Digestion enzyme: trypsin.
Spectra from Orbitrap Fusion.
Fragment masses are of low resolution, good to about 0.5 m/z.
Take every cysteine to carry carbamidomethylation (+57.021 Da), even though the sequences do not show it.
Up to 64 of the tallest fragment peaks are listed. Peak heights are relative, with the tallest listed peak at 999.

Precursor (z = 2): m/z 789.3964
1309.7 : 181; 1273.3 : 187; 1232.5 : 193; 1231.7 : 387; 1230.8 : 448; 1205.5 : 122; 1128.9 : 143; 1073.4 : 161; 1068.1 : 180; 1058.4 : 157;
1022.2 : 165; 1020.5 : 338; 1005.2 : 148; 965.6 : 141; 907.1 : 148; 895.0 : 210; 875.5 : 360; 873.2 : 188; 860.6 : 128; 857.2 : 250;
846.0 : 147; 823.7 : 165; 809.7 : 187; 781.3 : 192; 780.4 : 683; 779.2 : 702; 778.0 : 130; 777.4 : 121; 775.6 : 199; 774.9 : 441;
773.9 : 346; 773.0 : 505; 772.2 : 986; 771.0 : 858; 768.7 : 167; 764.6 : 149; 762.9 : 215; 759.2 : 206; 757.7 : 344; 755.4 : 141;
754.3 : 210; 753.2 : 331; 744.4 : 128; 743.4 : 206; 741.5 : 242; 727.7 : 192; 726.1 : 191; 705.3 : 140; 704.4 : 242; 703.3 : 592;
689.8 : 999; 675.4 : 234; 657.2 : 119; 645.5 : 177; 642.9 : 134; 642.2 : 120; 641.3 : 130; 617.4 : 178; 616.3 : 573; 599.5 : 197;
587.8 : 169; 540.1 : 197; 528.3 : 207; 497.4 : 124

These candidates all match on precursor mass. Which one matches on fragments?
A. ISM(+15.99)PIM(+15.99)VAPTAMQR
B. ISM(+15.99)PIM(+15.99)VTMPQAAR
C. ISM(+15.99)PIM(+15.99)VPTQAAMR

Choice A (ISM(+15.99)PIM(+15.99)VAPTAMQR).

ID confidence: very high
Annotated peaks:
y6: 703.3
y9: 1020.5
y11: 1230.8
y11^2: 616.3
y12^2: 689.8
b8: 875.5
b10: 1073.4
y6 13C: 704.4
y11 13C: 1231.7